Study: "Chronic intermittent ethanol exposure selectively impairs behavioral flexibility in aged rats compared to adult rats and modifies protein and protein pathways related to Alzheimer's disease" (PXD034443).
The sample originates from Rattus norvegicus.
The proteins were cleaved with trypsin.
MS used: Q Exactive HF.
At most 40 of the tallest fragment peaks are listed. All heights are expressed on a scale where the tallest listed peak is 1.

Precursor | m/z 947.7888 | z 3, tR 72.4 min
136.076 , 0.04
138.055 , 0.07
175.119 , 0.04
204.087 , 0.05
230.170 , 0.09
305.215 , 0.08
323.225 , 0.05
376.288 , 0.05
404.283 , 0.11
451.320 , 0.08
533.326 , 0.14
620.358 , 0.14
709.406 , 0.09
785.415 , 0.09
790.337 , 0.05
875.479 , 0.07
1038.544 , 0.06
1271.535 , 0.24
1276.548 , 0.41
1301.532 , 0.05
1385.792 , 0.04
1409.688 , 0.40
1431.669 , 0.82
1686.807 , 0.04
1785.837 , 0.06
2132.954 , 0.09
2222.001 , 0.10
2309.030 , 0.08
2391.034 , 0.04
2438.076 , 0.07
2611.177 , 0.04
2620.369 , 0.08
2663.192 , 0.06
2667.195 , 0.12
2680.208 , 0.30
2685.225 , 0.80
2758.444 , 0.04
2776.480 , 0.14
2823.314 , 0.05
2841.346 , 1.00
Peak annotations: [(136.076, "Imm-Y"), (305.215, "whole tag"), (376.288, "a1"), (404.283, "b1"), (451.320, "y1"), (533.326, "b2"), (620.358, "b3"), (709.406, "y3"), (875.479, "b6"), (1038.544, "b7"), (1431.669, "b10"), (1785.837, "b13"), (2132.954, "b16"), (2222.001, "y16"), (2309.030, "y17"), (2391.034, "b18"), (2438.076, "y18"), (2841.346, "prec")]
Best match: (tmtpro)-VESPGTYQQDPWAMTDEEK(tmtpro) with a sodium ion in place of a proton (+21.982 Da) (unlocalised)
Conf.: strong, 90%
Protein: AH receptor-interacting protein (Aip, Q5FWY5) | Location: 157-175 | Species: Rattus norvegicus | Measured neutral mass: 2840.345 Da